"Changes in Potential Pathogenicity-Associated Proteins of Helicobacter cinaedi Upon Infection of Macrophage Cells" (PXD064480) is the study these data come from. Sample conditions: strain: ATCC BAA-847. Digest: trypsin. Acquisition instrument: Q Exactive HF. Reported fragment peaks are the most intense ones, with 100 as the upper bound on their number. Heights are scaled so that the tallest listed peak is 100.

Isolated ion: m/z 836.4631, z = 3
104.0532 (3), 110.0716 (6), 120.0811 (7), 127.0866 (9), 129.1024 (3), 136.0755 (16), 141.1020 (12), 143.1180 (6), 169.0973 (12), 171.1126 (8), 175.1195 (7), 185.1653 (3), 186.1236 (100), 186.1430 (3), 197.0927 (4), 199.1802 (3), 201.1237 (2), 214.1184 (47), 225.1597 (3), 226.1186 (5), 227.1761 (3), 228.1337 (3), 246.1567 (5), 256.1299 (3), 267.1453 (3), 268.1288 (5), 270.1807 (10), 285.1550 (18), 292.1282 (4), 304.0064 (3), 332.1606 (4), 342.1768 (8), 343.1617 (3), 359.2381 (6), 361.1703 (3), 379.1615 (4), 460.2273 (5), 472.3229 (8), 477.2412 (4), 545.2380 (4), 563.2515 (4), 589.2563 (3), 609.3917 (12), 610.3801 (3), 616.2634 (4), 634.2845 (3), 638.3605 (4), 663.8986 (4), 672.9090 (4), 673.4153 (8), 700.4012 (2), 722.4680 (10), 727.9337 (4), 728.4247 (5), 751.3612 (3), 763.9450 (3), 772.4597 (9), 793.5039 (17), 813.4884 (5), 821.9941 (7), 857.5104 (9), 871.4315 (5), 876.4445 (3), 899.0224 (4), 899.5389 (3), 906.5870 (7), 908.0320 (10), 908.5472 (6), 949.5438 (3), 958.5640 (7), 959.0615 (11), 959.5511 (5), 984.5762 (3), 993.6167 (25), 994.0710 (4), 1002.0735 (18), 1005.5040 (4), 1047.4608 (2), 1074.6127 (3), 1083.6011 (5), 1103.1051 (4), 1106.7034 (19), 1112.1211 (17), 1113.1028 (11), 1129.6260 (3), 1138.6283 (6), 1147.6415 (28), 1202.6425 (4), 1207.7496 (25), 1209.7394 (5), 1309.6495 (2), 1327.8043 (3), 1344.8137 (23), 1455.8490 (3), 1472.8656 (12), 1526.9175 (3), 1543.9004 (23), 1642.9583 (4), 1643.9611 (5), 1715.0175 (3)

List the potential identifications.
NVAGYSTTAVAQHTLSIALHLLAR, confident

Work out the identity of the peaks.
{"175.1195": "y1", "246.1567": "y2", "359.2381": "y3", "472.3229": "y4", "609.3917": "y5", "722.4680": "y6", "793.5039": "y7", "906.5870": "y8", "993.6167": "y9", "1106.7034": "y10", "1207.7496": "y11", "1344.8137": "y12", "672.9090": "y12^2", "1472.8656": "y13", "1543.9004": "y14", "772.4597": "y14^2", "1642.9583": "y15", "821.9941": "y15^2", "857.5104": "y16^2", "908.0320": "y17^2", "958.5640": "y18^2", "1002.0735": "y19^2", "1083.6011": "y20^2", "1112.1211": "y21^2", "1147.6415": "y22^2", "214.1184": "b2", "285.1550": "b3", "342.1768": "b4", "663.8986": "y12-H2O^2", "1455.8490": "y13-NH3", "727.9337": "y13-H2O^2", "728.4247": "y13-NH3^2", "763.9450": "y14-NH3^2", "813.4884": "y15-NH3^2", "899.0224": "y17-H2O^2", "949.5438": "y18-H2O^2", "1074.6127": "y20-H2O^2", "1103.1051": "y21-H2O^2", "1138.6283": "y22-H2O^2", "197.0927": "b2-NH3", "267.1453": "b3-H2O", "268.1288": "b3-NH3", "186.1236": "a2", "143.1180": "int. VA-CO", "171.1126": "int. VA", "199.1802": "int. LL-CO", "201.1237": "int. LS", "227.1761": "int. LL", "228.1337": "int. VAG", "292.1282": "int. AGY", "361.1703": "int. STTA", "379.1615": "int. AGYS", "110.0716": "imm H", "136.0755": "imm Y", "959.0615": "y18^2+i", "1643.9611": "y15+i"}

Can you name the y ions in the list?
y1, y2, y3, y4, y5, y6, y7, y8, y9, y10, y11, y12, y13, y14, y15, y16, y17, y18, y19, y20, y21 and y22.